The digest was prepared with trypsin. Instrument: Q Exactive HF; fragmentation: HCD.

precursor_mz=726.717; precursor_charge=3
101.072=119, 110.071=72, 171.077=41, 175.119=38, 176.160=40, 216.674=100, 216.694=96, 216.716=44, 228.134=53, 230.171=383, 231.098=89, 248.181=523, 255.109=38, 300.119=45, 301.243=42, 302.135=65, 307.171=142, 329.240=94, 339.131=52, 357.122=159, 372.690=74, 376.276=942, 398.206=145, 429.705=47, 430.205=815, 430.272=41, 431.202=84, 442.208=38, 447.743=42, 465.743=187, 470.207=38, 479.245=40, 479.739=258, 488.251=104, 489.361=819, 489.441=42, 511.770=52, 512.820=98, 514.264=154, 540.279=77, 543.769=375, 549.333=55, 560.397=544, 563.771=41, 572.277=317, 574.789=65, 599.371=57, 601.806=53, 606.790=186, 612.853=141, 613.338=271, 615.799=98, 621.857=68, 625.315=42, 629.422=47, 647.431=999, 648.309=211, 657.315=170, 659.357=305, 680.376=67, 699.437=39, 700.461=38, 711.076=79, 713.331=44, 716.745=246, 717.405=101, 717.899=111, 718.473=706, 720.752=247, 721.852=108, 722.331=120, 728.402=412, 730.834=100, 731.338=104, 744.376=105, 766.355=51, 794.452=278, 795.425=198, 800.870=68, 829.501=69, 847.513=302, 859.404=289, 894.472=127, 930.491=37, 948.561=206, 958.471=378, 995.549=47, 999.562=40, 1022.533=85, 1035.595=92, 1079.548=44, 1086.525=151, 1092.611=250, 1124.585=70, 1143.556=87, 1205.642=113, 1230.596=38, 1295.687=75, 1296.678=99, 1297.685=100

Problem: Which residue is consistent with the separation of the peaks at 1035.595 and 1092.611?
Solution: That is a gap of 57.016, so it matches glycine (G) (residue mass 57.021).

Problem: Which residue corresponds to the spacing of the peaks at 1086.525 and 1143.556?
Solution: Subtraction gives 57.031, which matches the residue mass of glycine (G) (57.021).

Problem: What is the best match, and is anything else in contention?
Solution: (tmt)-M(ox)HVMDVQGSTEASAIK(tmt), 99%

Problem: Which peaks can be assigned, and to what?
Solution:
mz,ion
101.072,imm Q
110.071,imm H
228.134,internal VQ
230.171,whole tag
231.098,internal TE
302.135,internal TEA
307.171,b3^2
372.690,b4^2
376.276,y1
430.205,b5^2
479.739,b6^2
489.361,y2
514.264,b2
543.769,b7^2
549.333,b3-CH4SO
560.397,y3
563.771,b8-NH3^2
572.277,b8^2
606.790,b9-H2O^2
613.338,b3
615.799,b9^2
629.422,y4-H2O
647.431,y4
657.315,b10-H2O^2
680.376,b4-CH4SO
700.461,y5-H2O
717.899,y12^2
718.473,y5
722.331,b11-NH3^2
730.834,b11^2
731.338,b11^2 M+1
744.376,b4
766.355,b12^2
800.870,b13-H2O^2
829.501,y6-H2O
847.513,y6
859.404,b5
894.472,b6-CH4SO
948.561,y7
958.471,b6
1022.533,b7-CH4SO
1035.595,y8
1079.548,b8-CH4SO
1086.525,b7
1092.611,y9
1143.556,b8
1230.596,b9

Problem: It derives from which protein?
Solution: Protein disulfide-isomerase A4 (Pdia4, P38659), residues 369 to 384.

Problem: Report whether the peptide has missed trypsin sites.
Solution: Missed sites: 0.